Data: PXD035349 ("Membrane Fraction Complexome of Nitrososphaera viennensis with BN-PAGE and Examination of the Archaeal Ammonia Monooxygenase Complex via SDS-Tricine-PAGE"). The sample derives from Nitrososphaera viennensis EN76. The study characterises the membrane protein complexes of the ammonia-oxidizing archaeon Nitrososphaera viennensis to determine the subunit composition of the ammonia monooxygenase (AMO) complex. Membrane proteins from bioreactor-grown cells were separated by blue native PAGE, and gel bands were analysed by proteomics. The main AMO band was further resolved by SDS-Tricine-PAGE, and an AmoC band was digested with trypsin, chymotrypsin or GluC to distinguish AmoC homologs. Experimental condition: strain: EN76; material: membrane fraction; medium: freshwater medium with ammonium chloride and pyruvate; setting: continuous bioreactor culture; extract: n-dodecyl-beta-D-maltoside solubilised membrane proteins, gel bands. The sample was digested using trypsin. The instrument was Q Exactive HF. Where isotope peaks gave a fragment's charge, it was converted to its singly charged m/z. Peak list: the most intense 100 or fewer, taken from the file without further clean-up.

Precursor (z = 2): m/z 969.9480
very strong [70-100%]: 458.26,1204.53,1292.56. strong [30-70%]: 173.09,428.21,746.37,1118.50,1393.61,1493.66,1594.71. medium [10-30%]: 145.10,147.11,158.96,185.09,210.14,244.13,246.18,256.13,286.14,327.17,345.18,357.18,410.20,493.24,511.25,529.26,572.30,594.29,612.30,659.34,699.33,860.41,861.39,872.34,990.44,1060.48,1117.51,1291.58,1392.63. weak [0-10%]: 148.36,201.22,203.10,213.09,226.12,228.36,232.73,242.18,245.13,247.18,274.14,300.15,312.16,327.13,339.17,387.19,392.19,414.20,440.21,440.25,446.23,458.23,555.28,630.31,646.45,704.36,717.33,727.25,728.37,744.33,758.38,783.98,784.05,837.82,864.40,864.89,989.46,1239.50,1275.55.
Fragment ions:
y1 +K	147.11
y2 +V	246.18
y4 +PD	458.26
y5 +N	572.30
y6 +S	659.34
y7 +S	746.37
y8 +N	860.41
y9 +E	989.46
y11 +GA	1117.51
y12 +S	1204.53
y13 +S	1291.58
y14 +T	1392.63
y15 +T	1493.66
y16 +T	1594.71
b2 +TA	173.09
b3 +A	244.13
b4 +T	345.18
b5 +T	446.23
y4-H2O	440.25
y5-NH3	555.28
b3-H2O	226.12
b4-H2O	327.17
b5-H2O	428.21
b6-H2O	529.26
b7-H2O	630.31
b10-H2O	861.39
a2	145.10
internal PD-CO	185.09
internal TT	203.10
internal PD	213.09
internal ATT-H2O	256.13
internal ATT	274.14
internal PDV	312.16
internal NPD	327.13
b3+i	245.13
y2+i	247.18
Peptide matches:
1) TAATTTTSSGAENSSNPDVK | 0.99
Monoisotopic mass: 1937.8814 Da; Precursor error: +0.0 ppm; Backbone bonds with an ion: 16 of 19; From protein: Putative cytochrome b/b6 (petB, A0A060HMP2); Measured neutral mass: 1937.881 Da; Order taken from the database: T1-A2, G10-A11, P17-D18